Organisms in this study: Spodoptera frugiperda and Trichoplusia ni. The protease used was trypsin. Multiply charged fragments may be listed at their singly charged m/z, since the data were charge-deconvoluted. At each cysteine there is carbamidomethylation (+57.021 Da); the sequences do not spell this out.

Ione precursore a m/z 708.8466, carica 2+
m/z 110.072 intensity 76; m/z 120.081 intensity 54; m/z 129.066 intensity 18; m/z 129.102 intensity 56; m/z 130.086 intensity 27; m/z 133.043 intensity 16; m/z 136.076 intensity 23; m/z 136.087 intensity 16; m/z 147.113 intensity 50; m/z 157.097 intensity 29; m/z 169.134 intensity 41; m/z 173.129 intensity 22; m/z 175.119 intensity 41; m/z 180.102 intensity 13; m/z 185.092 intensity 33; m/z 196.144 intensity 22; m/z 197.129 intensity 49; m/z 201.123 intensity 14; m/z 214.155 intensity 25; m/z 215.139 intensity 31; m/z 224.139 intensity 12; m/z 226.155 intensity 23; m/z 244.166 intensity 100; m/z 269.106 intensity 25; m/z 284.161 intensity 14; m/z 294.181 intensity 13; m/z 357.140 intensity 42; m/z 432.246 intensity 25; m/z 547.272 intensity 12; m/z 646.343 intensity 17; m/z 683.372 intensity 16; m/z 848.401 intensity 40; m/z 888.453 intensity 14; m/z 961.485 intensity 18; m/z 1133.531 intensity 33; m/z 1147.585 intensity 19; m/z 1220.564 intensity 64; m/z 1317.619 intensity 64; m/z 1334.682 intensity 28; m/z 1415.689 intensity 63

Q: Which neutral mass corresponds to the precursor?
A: Neutral mass: 1415.679 Da; formula: (m/z − 1.00728) × 2.

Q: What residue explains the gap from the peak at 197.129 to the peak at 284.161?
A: Gap 87.032: serine (S), residue mass 87.032.

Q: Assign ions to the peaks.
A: 147.11 = y1, 244.17 = y2, 432.25 = y4, 547.27 = y5, 646.34 = y6, 848.40 = y8, 961.49 = y9, 1133.53 = y11, 1220.56 = y12, 1317.62 = y13, 197.13 = b2, 284.16 = b3, 129.10 = y1-H2O, 130.09 = y1-NH3, 226.16 = y2-H2O, 169.13 = a2, 157.10 = int PS-CO, 173.13 = int LS-CO, 185.09 = int PS, 201.12 = int LS, 357.14 = int PSGD

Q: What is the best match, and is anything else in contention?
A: VPSGDLSDVDSTPK (99%)

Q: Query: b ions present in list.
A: b2 and b3.